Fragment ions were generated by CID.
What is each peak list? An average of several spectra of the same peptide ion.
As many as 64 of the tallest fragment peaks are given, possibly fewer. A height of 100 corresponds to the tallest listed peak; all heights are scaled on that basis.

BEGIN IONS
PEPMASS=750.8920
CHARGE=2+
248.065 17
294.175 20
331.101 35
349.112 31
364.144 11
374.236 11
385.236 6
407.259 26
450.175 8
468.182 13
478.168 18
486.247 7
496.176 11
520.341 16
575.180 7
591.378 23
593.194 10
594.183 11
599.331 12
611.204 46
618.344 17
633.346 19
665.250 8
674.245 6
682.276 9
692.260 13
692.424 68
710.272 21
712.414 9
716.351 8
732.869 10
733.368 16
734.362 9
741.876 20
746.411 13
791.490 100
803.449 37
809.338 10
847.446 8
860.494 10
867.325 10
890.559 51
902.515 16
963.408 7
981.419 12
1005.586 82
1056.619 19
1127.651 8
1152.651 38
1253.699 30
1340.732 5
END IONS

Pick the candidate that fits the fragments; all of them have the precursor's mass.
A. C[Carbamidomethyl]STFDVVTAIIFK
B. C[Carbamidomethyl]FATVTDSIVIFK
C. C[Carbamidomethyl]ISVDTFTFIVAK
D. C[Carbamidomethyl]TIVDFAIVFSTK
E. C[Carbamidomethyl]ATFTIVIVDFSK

It is A, C[Carbamidomethyl]STFDVVTAIIFK.

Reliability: 99%
Assigned peaks: 791.490 y(7); 1005.586 y(9); 692.424 y(6); 890.559 y(8); 611.204 b(5); 1152.651 y(10); 331.101 b(3)-H2O; 349.112 b(3); 1253.699 y(11); 407.259 y(3); 591.378 y(5); 710.272 b(6); 294.175 y(2); 741.876 precursor-H2O^2+; 478.168 b(4)-H2O; 618.344 y(11)-H2O^2+; 248.065 b(2); 520.341 y(4); 468.182 a(4); 692.260 b(6)-H2O; 981.419 b(9); 496.176 b(4); 364.144 internal-TFD; 374.236 internal-IIF; 809.338 b(7); 593.194 b(5)-H2O; 682.276 a(6); 963.408 b(9)-H2O; 385.236 internal-VTAI; 1340.732 y(12)